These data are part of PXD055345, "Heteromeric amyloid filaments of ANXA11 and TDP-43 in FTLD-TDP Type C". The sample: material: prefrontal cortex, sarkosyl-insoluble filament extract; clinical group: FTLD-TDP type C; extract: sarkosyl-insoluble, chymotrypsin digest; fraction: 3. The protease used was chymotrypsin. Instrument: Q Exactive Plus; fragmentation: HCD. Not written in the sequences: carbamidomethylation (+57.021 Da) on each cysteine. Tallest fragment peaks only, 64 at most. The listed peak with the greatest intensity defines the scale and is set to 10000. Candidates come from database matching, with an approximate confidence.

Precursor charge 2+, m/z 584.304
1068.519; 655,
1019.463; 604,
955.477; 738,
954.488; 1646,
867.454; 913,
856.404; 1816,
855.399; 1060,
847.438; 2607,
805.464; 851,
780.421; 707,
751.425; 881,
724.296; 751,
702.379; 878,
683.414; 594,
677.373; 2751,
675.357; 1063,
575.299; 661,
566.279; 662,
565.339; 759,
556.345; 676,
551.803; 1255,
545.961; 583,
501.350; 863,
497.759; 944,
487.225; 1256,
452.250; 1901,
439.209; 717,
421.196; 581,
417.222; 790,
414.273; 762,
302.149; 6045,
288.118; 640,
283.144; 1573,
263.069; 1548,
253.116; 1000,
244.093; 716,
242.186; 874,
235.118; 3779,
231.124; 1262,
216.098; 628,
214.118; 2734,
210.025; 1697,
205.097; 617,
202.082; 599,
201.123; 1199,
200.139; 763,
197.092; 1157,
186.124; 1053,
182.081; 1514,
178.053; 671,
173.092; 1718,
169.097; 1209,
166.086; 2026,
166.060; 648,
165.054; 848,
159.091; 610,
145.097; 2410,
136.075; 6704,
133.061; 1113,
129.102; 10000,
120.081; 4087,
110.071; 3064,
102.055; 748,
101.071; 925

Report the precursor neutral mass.
1166.593 Da, obtained as 2 × (m/z − 1.00728).

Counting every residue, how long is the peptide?
Length: 11 residues.

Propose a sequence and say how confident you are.
1) VNSSSQIKASF (0.99)

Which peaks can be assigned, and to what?
imm. Q (101.071); imm. F (120.081); y1+ (166.086); a2+ (186.124); b2-NH3+ (197.092); b2+ (214.118); y2+ (253.116); b3-H2O+ (283.144); y4+ (452.250); y5+ (565.339); prec-H2O++ (575.299); y7+ (780.421); y8+ (867.454); y9+ (954.488); y10+ (1068.519)